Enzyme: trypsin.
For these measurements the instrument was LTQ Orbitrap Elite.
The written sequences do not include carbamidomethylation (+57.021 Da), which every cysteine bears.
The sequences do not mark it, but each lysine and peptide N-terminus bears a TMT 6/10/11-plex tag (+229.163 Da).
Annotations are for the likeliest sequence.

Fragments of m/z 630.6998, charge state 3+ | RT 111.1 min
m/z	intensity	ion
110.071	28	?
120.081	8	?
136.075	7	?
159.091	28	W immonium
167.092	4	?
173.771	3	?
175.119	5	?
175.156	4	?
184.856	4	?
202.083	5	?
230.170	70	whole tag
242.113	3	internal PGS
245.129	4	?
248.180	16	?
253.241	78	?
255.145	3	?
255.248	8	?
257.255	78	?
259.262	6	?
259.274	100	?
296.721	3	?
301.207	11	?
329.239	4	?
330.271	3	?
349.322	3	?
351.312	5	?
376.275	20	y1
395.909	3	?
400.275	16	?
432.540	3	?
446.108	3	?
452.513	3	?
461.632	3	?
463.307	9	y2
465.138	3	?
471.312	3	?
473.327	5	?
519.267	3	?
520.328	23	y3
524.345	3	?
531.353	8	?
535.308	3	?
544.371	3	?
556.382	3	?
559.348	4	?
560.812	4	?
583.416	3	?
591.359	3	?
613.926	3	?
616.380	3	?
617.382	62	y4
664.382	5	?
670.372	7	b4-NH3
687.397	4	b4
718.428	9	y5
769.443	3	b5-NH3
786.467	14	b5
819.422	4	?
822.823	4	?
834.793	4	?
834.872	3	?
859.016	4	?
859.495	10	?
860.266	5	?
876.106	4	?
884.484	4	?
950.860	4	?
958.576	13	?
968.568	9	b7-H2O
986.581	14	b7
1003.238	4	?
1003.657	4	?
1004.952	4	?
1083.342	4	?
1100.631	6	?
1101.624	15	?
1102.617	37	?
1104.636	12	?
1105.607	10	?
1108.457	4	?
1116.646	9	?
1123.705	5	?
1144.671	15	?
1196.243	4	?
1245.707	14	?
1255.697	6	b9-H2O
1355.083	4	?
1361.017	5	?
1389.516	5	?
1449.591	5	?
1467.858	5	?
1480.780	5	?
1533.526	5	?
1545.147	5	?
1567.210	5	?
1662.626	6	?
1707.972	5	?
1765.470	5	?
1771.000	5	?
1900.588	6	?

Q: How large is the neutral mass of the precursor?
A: 1889.078 Da. Working: subtract the proton mass 1.00728 from the m/z, then multiply by 3.

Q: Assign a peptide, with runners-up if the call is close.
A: RATEVLSWTPGSK [0.99]